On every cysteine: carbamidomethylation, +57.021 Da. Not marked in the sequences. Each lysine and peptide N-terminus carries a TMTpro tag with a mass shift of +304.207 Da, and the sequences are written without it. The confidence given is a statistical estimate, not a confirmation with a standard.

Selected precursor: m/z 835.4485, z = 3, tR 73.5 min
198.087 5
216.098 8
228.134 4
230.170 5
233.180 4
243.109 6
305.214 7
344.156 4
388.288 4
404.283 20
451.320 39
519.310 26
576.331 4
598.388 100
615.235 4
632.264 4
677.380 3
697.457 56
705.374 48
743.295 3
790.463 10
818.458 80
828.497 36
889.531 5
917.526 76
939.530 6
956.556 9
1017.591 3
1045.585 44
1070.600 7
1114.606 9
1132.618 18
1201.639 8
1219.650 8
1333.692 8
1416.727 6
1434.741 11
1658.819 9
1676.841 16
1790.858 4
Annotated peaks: 598.388 [y2], 818.458 [b5], 917.526 [b6], 697.457 [y3], 705.374 [b4], 1045.585 [b7], 451.320 [y1], 828.497 [y4], 519.310 [b2], 404.283 [b1], 1132.618 [b8], 1676.841 [b13], 1434.741 [b11], 790.463 [a5], 1658.819 [b13-18], 1114.606 [b8-18], 956.556 [y5], 1219.650 [b9], 216.098 [internal QS], 1333.692 [b10], 1201.639 [b9-18], 1070.600 [y6], 305.214 [tag ion], 1416.727 [b11-18], 939.530 [y5-17], 243.109 [internal NQ], 889.531 [a6], 198.087 [internal QS-18], 228.134 [internal VQ], 344.156 [internal TNQ], 576.331 [b3], 1790.858 [b14-17], 1017.591 [a7], 677.380 [a4]
Peptide candidates:
- VN[+0.9840]GEIVQSSNTNQMVFK: 0.99
PTMs: deamidation on N2
Chemical formula: C96[13C]14H180N24[15N]4O35S
Theoretical neutral mass: 2503.3238 Da
Precursor mass error: -0.0 ppm
Explained intensity: 97%
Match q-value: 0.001
Order not fixed by the main ion series: none

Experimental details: The sample was sourced from Rattus norvegicus. Sample details: material: hippocampus; time: aged (70 weeks old at start); tmt mix: ethanol gavage and water gavage rats; fraction: 1. The proteins underwent trypsin digestion. Mass spectrometer: Q Exactive HF.